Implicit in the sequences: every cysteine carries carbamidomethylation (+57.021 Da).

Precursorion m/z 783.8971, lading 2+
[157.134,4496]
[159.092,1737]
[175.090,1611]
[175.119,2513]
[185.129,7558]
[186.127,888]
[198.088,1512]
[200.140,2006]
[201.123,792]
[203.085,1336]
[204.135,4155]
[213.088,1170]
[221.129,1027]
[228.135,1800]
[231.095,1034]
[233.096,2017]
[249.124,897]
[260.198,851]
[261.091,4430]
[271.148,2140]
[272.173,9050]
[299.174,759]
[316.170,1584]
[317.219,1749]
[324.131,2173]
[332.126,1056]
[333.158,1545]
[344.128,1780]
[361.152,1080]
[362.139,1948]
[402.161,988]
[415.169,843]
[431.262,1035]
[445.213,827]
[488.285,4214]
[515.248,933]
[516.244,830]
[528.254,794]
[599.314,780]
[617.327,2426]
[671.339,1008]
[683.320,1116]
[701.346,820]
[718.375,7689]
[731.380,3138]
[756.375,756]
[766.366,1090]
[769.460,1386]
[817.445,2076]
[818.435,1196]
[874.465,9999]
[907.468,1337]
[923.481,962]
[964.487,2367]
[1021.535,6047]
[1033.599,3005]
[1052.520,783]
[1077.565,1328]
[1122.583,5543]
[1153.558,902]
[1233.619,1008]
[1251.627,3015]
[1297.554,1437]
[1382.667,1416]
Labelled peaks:
y(9) 874.465
y(7) 718.375
b(2) 185.129
y(10) 1021.535
y(11) 1122.583
a(2) 157.134
internal ME 261.091
y(5) 488.285
y(2) 204.135
y(12) 1251.627
y(6) 617.327
y(8) 817.445
internal ME-CO 233.096
internal NI-CO 200.140
internal MET 362.139
internal NI 228.135
internal MET-H2O 344.128
y(3) 317.219
internal AM-CO 175.090
b(3) 316.170
y(13) 1382.667
internal AM 203.085
y(13)-NH3(2+) 683.320
internal AME 332.126
y(4) 431.262
internal TF-CO 221.129
y(12)-H2O 1233.619
internal TEGN 402.161
internal TF 249.124
b(4) 445.213
y(7)-NH3 701.346
b(5)-H2O 528.254
internal VT 201.123
y(6)-H2O 599.314
ID: LAMETFGVTEGNIGK
Confidence: 0.99
Other candidates: -
Chemical formula: C68H111N17O23S
Calculated monoisotopic mass: 1565.7759 Da
Mass error: +2.4 ppm
Intensity explained: 64%
Protein: Eukaryotic translation initiation factor 3 subunit J (Q0ZB73)
Organism: Bombyx mori
Neutral mass: 1565.780 Da

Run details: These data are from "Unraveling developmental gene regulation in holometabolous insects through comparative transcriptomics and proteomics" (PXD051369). The analysed material came from Bombyx mori. Experimental condition: material: whole animal; time: pupa, day 3 post-pupation; stage: pupa. Proteolysis: trypsin. Spectra were acquired by HCD fragmentation; the instrument was Orbitrap Exploris 480.